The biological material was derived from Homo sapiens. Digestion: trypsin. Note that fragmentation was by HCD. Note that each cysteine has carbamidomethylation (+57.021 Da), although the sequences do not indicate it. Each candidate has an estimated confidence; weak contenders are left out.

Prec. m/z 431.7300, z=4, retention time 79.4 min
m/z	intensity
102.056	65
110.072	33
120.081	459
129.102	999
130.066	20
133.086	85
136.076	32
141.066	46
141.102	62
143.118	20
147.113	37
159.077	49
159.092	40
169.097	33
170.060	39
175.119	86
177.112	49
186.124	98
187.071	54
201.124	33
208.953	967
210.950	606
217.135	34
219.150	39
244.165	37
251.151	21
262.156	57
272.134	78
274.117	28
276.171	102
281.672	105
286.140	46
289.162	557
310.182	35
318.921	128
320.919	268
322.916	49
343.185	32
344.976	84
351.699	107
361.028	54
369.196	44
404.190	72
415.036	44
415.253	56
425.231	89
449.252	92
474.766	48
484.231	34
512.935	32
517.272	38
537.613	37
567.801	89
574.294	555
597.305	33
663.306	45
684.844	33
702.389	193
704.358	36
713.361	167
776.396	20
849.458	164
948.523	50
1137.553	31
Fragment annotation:
* 175.119 = y1 +R
* 289.162 = y2 +N
* 404.190 = y3 +D
* 517.272 = y4 +I
* 574.294 = y5 +G
* 702.389 = y6 +K
* 351.699 = y6²⁺
* 849.458 = y7 +F
* 425.231 = y7²⁺
* 948.523 = y8 +V
* 474.766 = y8²⁺
* 567.801 = y10²⁺ +GE
* 684.844 = y12²⁺ +SF
* 713.361 = y13²⁺ +G
* 537.613 = y15³⁺ +GK
* 776.396 = b8
* 272.134 = y2-NH3
* 343.185 = y6-NH3²⁺
* 704.358 = y13-H2O²⁺
* 141.102 = b3-H2O²⁺
* 143.118 = a2
* 286.140 = internal GEV
* 102.056 = imm(E)
* 120.081 = imm(F)
Plausible peptides:
1) IGKGSFGEVFKGIDNR | 90%
Mods: none
Precursor mass error: -8.4 ppm
Intensity explained: 40%
Residues the ladder does not order: G2-K3, S5-F6, G7-E8